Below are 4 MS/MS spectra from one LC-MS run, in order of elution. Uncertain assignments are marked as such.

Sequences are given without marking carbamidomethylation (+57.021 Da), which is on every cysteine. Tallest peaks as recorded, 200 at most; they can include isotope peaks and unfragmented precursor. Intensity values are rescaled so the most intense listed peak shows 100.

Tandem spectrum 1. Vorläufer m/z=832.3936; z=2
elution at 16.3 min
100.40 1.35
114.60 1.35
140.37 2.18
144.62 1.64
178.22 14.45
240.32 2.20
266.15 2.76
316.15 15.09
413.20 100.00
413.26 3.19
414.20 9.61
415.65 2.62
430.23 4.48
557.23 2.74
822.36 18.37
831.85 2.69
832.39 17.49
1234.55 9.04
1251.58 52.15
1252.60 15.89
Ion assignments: 316.15 [y3 +PAE]; 413.20 [y4 +P]; 1234.55 [y12]; 430.23 [b4]; 1251.58 [b12]; 832.39 [parent^2]; 266.15 [internal PPA]; 414.20 [y4 M+1]
Candidate: KATEPPPSQEGEPPAE
How sure: uncertain, 60%
Other candidates: none in contention

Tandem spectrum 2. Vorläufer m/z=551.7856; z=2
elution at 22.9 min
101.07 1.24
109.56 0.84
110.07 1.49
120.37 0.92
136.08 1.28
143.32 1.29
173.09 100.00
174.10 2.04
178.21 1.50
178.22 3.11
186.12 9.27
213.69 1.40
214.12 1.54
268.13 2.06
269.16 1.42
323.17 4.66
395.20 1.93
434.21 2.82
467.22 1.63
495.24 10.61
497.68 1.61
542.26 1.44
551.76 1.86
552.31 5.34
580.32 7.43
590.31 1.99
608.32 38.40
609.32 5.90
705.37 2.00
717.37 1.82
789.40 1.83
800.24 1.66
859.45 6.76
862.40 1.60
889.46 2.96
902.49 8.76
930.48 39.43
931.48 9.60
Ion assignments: 173.09 [y2 +PG]; 889.46 [y10]; 214.12 [b2 +NV]; 608.32 [b6]; 705.37 [b7 +P]; 859.45 [b9 +PG]; 930.48 [b10 +A]; 590.31 [b6-H2O]; 186.12 [a2]; 580.32 [a6]; 323.17 [internal PPGA]; 395.20 [internal SGHL]; 110.07 [imm. H]; 174.10 [y2 M+1]; 609.32 [b6 M+1]; 931.48 [b10 M+1]
Candidate: NVSGHLPPGAPG
How sure: probable, 90%
Other candidates: none in contention

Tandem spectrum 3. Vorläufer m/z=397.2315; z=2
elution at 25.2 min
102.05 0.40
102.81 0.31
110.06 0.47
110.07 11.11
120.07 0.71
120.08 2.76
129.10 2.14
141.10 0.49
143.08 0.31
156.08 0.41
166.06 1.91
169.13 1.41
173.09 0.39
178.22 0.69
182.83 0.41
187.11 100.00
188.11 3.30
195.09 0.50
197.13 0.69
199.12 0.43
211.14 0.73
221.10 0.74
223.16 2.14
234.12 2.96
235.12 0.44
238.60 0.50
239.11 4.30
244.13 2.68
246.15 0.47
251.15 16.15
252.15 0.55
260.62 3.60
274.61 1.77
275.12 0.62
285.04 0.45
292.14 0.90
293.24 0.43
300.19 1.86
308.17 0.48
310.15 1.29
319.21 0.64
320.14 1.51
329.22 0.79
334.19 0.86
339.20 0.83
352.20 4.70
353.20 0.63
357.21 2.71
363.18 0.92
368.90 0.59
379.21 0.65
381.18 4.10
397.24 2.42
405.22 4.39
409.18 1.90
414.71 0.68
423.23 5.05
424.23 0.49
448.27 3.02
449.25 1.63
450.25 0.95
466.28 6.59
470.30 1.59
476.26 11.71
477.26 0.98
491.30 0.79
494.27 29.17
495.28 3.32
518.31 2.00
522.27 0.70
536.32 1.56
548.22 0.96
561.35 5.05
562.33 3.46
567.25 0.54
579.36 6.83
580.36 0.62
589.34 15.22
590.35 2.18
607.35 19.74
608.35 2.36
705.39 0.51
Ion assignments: 187.11 [y2 +PA]; 300.19 [y3 +L]; 251.15 [b2 +LH]; 352.20 [b3 +T]; 423.23 [b4 +A]; 494.27 [b5 +A]; 607.35 [b6 +L]; 334.19 [b3-H2O]; 405.22 [b4-H2O]; 476.26 [b5-H2O]; 589.34 [b6-H2O]; 223.16 [a2]; 466.28 [a5]; 579.36 [a6]; 173.09 [internal TA]; 211.14 [internal LP]; 221.10 [internal HT-H2O]; 239.11 [internal HT]; 244.13 [internal TAA]; 292.14 [internal HTA-H2O]; 310.15 [internal HTA]; 357.21 [internal TAAL]; 381.18 [internal HTAA]; 110.07 [imm. H]; 188.11 [y2 M+1]; 252.15 [b2 M+1]; 424.23 [b4 M+1]; 477.26 [b5-H2O M+1]; 495.28 [b5 M+1]; 580.36 [a6 M+1]; 590.35 [b6-H2O M+1]; 608.35 [b6 M+1]
Candidate: LHTAALPA
How sure: secure, 99%
Other candidates: none in contention

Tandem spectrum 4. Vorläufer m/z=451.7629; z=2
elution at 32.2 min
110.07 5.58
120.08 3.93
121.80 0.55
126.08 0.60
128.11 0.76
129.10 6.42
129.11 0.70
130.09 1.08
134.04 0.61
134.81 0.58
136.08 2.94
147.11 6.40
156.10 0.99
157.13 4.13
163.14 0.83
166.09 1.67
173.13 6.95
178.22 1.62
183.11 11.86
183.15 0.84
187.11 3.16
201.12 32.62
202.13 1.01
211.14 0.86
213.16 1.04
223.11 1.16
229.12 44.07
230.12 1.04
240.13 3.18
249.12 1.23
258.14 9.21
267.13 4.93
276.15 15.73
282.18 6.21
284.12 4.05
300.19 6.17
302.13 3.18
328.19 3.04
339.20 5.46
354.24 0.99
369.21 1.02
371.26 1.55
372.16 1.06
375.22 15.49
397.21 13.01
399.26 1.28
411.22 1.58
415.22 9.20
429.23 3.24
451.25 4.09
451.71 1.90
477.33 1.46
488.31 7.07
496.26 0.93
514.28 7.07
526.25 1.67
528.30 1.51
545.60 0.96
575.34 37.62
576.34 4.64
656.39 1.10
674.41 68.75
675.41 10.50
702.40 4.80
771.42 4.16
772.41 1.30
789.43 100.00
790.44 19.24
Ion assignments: 147.11 [y1 +K]; 375.22 [y3 +LD]; 488.31 [y4 +I]; 575.34 [y5 +S]; 674.41 [y6 +V]; 229.12 [b2 +DI]; 328.19 [b3 +V]; 415.22 [b4 +S]; 528.30 [b5 +I]; 129.10 [y1-H2O]; 130.09 [y1-NH3]; 656.39 [y6-H2O]; 397.21 [b4-H2O]; 201.12 [a2]; 300.19 [a3]; 187.11 [internal VS]; 213.16 [internal IV]; 429.23 [internal SILD]; 202.13 [a2 M+1]; 230.12 [b2 M+1]; 576.34 [y5 M+1]; 675.41 [y6 M+1]
Candidate: DIVSILDK
How sure: favoured, 70%
Other candidates: IDVVTVEK, outside chance, 20%
More than one peptide fits the precursor and some of the fragments.

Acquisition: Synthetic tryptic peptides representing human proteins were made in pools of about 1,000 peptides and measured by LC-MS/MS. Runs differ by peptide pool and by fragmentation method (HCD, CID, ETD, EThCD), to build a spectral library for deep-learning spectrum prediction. Acquisition: HCD on Orbitrap Fusion ETD. These are synthetic peptides, not a digest.